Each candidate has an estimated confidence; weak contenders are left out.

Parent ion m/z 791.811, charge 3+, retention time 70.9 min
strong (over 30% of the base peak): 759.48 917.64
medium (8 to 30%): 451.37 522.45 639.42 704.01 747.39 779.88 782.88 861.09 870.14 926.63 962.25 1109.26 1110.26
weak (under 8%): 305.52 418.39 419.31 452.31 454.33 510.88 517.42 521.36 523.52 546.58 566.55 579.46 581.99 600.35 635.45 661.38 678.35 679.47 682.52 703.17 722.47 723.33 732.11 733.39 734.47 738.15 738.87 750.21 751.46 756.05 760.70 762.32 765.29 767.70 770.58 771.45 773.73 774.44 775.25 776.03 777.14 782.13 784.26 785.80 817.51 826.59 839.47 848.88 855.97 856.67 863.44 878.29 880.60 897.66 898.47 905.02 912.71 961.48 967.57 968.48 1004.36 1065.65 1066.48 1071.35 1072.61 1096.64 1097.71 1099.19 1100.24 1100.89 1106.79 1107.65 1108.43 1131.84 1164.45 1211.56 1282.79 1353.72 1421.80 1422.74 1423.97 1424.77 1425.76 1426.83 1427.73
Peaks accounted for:
451.37: y1
522.45: y2
635.45: y3
722.47: y4
880.60: y6
967.57: y7
1096.64: y8
1353.72: y11
454.33: b3++
510.88: b4++
581.99: b6++
639.42: b7++
704.01: b8++
747.39: b9++
826.59: b11++
870.14: b12++
926.63: b13++
962.25: b14++
861.09: b12-H2O++
917.64: b13-H2O++
452.31: y1 13C
523.52: y2 13C
723.33: y4 13C
968.48: y7 13C
1097.71: y8 13C
Shortlist:
1. [+304.2071]-K[+304.2071]GILAADESTGSIAK[+304.2071] (0.99)
Monoisotopic mass: 2372.4097 Da
Share of listed intensity explained: 40%
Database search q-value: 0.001
Protein: Fructose-bisphosphate aldolase A (ALDOA, P04075)
Location: 28-42
Taxon: Homo sapiens
Peptide ends: one end was not made by the enzyme
Residues the ladder does not order: K1-I3, T10-G11

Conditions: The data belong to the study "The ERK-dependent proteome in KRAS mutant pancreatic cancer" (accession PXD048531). The sample derives from Homo sapiens. Sample conditions: material: cultured cells; health: pancreatic ductal adenocarcinoma (KRAS mutant); extract: total peptides (global proteome); multiplexed conditions: SCH772984 1 uM vs vehicle (DMSO), 1 h and 24 h; fraction: 15. Proteolysis: trypsin. Peptides were fragmented with CID and the spectra were recorded on Orbitrap Fusion Lumos. MS2 resolution: low (0.5 m/z tolerance).